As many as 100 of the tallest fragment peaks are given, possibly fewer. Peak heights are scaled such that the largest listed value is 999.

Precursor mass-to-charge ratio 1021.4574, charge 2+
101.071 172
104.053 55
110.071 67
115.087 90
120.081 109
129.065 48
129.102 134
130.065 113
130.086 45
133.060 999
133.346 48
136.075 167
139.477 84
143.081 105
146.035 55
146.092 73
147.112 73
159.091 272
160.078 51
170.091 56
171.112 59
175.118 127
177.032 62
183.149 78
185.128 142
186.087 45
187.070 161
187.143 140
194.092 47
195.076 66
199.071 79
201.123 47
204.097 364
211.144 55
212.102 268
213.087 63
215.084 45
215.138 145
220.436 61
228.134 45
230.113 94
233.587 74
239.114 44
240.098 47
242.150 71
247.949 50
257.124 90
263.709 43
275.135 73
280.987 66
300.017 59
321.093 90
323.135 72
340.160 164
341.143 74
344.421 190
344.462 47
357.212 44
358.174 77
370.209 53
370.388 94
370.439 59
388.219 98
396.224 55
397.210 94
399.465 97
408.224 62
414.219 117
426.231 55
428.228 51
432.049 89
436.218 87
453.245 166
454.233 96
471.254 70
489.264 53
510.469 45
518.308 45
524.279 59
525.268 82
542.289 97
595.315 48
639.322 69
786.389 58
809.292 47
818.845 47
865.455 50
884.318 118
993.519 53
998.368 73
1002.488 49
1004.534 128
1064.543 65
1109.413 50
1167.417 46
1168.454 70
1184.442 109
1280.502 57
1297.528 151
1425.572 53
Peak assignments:
ion	m/z
immonium Q	101.071
y1	133.060
immonium Y	136.075
immonium W	159.091
y2-18	186.087
y2-17	187.070
y2	204.097
y3-18	257.124
y3	275.135
int. TIAA	357.212
y4-18	370.209
y4	388.219
int. WIQ	428.228
y5-18	471.254
y5	489.264
b5	884.318
b6	998.368
b7-17	1167.417
b7	1184.442
b8-17	1280.502
b8	1297.528
b9	1425.572
Ranked matches: {"VC(gsh)NYVNWIQQTIAAN": 0.85}
Modifications: glutathionylation on C2; Elemental formula: C87H132N24O29S2; Precursor mass error: -1.5 ppm; Share of listed intensity explained: 35%; Bond coverage: 10 of 14; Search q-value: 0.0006; Observed mass: 2040.900 Da; Order not fixed by the main ion series: V1-V5

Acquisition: Experimental condition: material: cell-free expression reaction (PURE system); time: 16 h at 37 °C; extract: tryptic digest. Cleavage enzyme: trypsin. What were the spectra measured on? Q Exactive.